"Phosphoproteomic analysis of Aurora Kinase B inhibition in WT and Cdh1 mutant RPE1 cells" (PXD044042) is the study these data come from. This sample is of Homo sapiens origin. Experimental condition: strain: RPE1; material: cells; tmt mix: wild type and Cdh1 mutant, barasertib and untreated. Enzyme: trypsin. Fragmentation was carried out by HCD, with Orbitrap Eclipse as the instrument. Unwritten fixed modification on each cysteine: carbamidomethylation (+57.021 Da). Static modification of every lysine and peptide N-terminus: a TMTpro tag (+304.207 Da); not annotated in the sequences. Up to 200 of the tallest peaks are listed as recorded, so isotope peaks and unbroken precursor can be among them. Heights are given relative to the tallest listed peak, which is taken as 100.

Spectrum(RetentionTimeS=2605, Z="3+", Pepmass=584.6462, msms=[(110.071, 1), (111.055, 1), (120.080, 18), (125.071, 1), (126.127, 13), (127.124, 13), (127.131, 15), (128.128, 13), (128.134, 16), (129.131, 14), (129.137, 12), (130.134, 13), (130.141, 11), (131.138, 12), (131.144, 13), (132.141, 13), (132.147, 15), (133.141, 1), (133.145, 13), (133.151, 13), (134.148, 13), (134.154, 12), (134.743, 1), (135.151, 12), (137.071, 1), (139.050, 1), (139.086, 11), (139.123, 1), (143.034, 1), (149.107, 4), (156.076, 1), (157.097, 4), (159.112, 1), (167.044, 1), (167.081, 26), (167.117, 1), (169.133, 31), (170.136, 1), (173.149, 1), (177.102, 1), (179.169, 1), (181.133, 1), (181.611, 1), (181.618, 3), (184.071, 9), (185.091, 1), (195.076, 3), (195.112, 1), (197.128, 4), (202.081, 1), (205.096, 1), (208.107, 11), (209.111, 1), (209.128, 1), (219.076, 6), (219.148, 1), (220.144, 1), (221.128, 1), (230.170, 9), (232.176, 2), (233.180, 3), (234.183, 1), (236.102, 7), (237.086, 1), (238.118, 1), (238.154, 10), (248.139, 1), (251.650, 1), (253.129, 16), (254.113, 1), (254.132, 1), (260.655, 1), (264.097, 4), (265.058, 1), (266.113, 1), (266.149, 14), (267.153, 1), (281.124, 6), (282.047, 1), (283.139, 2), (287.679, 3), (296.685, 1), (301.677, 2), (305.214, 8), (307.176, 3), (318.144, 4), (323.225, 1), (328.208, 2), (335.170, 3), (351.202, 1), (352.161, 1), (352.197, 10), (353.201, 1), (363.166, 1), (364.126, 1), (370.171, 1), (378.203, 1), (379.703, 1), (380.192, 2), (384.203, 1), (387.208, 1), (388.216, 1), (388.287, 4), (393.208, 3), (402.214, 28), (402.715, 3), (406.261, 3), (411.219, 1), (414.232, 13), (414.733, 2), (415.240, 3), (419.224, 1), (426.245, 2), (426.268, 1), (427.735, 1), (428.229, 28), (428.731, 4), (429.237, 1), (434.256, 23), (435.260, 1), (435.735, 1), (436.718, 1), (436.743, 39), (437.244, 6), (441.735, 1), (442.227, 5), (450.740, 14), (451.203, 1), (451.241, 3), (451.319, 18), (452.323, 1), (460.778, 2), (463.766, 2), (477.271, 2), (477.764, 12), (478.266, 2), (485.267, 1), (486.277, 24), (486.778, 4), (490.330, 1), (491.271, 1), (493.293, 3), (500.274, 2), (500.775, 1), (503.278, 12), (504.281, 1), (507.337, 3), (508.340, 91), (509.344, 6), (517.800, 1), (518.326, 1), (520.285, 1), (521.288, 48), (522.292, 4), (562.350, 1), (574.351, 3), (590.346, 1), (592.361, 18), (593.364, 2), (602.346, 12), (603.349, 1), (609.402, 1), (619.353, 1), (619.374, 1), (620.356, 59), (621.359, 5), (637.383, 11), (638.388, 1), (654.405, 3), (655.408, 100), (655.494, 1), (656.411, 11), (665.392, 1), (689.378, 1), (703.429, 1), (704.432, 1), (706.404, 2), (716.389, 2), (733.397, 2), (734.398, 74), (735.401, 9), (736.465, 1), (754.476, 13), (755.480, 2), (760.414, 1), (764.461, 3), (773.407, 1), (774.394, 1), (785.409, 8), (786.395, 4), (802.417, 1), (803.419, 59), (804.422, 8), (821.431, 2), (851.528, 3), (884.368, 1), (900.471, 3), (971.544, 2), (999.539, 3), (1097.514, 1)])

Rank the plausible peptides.
ESVNS(ph)PVFGK (prob. 99%)

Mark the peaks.
120.080 imm(F); 126.127 tag reporter; 127.124 tag reporter; 127.131 tag reporter; 128.128 tag reporter; 128.134 tag reporter; 129.131 tag reporter; 129.137 tag reporter; 130.134 tag reporter; 130.141 tag reporter; 131.138 tag reporter; 131.144 tag reporter; 132.141 tag reporter; 132.147 tag reporter; 133.141 tag reporter; 133.145 tag reporter; 133.151 tag reporter; 134.148 tag reporter; 134.154 tag reporter; 135.151 tag reporter; 169.133 internal PV-CO; 170.136 internal PV-CO iso1; 177.102 internal FG-CO; 197.128 internal PV; 205.096 internal FG; 265.058 internal S(ph)P; 282.047 internal NS(ph); 305.214 cleaved tag; 328.208 y3++; 364.126 internal S(ph)PV; 406.261 a1; 411.219 y8+++; 426.268 y5++; 434.256 b1; 435.260 b1 iso1; 451.319 y1; 452.323 y1 iso1; 460.778 y6-H3PO4++; 490.330 y2-H2O; 493.293 a2; 503.278 b2-H2O; 504.281 b2-H2O iso1; 508.340 y2; 509.344 y2 iso1; 517.800 y7-H3PO4++; 521.288 b2; 522.292 b2 iso1; 592.361 a3; 593.364 a3 iso1; 602.346 b3-H2O; 603.349 b3-H2O iso1; 620.356 b3; 621.359 b3 iso1; 655.408 y3; 656.411 y3 iso1; 706.404 a4; 716.389 b4-H2O; 734.398 b4; 735.401 b4 iso1; 736.465 y4-H2O; 754.476 y4; 755.480 y4 iso1; 803.419 b5-H3PO4; 804.422 b5-H3PO4 iso1; 851.528 y5; 884.368 b5-NH3; 900.471 b6-H3PO4; 999.539 b7-H3PO4; 1097.514 b7